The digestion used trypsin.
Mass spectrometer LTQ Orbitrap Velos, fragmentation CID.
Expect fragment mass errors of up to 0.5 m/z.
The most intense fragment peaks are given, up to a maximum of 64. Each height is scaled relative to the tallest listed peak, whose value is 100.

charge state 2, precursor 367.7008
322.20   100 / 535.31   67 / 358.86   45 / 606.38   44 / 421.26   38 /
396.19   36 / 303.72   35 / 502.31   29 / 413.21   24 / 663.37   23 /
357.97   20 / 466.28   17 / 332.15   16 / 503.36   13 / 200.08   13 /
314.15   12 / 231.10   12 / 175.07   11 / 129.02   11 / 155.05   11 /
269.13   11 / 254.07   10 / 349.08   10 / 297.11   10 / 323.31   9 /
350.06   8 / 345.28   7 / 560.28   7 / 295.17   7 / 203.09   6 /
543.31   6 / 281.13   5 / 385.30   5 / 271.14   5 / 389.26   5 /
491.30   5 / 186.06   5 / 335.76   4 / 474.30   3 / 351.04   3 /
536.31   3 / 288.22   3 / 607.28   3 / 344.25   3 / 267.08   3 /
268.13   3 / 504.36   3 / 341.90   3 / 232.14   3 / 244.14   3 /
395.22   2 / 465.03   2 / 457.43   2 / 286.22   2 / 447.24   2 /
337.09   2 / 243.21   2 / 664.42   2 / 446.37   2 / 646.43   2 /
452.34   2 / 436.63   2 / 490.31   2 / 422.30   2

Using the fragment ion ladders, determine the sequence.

The precursor's neutral mass is 733.387 Da, given m/z 367.7008 and charge 2+.

y series, read from the C-terminus, beginning at water plus a proton (19.018):
y1 175.07: +156.05 = R
y2 322.20: +147.13 = F
y3 421.26: +99.06 = V
y4 535.31: +114.05 = N
y5 606.38: +71.07 = A
y6 663.37: +56.99 = G
MH+ minus the last y ion: 71.02 = A

b ladder as read from the N-terminus, with a proton (1.007) as the base:
b? 129.02: +128.01 = a gap that may be K/Q, or A + G (this step gives no order)
b? 200.08: +71.06 = A
b? 314.15: +114.07 = N
b? 413.21: +99.06 = V
b? 560.28: +147.07 = F
(MH+ - H2O) less the final b ion: 156.10 = R

The matched peptide reads AGANVFR and has a calculated mass of 733.387 Da.

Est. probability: 99%
Annotation:
y1: 175.07
y2: 322.20
y3: 421.26
y4: 535.31
y5: 606.38
y5^2+: 303.72
y6: 663.37
y6^2+: 332.15
b2: 129.02
b3: 200.08
b4: 314.15
b5: 413.21
b6: 560.28
y6-NH3: 646.43
b4-NH3: 297.11
b5-H2O: 395.22
b5-NH3: 396.19
b6-NH3: 543.31
prec-H2O^2+: 358.86
y3 isotope: 422.30
y4 isotope: 536.31
y5 isotope: 607.28
y6 isotope: 664.42